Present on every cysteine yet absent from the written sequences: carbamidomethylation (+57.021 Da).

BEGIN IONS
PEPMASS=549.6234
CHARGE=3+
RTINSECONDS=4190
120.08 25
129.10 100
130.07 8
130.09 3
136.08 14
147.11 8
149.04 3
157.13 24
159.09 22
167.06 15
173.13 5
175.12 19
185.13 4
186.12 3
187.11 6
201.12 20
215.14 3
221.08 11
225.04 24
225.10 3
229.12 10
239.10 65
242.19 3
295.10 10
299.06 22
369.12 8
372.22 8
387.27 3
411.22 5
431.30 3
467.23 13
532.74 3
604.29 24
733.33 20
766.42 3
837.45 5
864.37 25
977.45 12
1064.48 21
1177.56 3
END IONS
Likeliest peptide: LKLDLSLMEHYER
Est. probability: 0.99
Calculated mass: 1645.8498 Da
Error: -0.9 ppm
Intensity explained: 27%
Observed mass: 1645.848 Da
Labelled peaks:
imm Y	136.08
y1	175.12
b2	242.19
y3	467.23
y8++	532.74
y4	604.29
y5	733.33
y6	864.37
y7	977.45
y8	1064.48
y9	1177.56

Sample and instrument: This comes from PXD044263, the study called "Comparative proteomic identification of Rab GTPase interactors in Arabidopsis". Organism of origin: Arabidopsis thaliana. Recorded for this sample: strain: Col-0; material: roots; treatment: naphthyl acetic acid; dose: 5 µM; time: 3 days after treatment (17 days growth); medium: 0.3x Murashige and Skoog, 1% sucrose, liquid; extract: anti-GFP co-immunoprecipitation of crosslinked microsomes. Proteins were digested with trypsin. The experiment used Q Exactive as its mass spectrometer.